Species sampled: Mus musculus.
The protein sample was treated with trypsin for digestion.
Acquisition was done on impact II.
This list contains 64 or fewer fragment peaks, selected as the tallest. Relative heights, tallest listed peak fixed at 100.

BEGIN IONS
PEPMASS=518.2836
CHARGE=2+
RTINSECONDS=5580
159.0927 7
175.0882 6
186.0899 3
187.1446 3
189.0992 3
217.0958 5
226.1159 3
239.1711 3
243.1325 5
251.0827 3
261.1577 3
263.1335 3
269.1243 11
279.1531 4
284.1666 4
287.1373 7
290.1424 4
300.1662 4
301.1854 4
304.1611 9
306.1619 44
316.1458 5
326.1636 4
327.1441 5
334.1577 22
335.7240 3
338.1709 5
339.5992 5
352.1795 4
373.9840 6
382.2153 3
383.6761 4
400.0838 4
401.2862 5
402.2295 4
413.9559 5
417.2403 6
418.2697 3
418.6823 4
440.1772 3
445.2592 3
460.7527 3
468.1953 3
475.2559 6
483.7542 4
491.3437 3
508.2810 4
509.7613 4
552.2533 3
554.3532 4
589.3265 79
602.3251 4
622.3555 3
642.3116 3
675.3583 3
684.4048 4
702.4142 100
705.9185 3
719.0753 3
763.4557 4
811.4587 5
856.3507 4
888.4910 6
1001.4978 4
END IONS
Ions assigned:
304.1611: y2 +ER
417.2403: y3 +I
589.3265: y5 +AT
702.4142: y6 +L
888.4910: y7 +W
334.1577: b2 +FW
287.1373: y2-17
684.4048: y6-18
316.1458: b2-18
306.1619: a2
243.1325: int IE
159.0927: Imm-W
Putative IDs:
#1 FWLATIER | 98%
Elemental formula: C50H74N12O12
Theoretical neutral mass: 1034.5549 Da
Precursor error: -2.2 ppm
Bonds covered: 5 of 7
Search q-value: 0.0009
Source protein: Collagen alpha-1(IV) chain (Col4a1, P02463)
Observed mass: 1034.553 Da
Termini: one end was not made by the enzyme
Order not shown by the fragments: A4-T5, E7-R8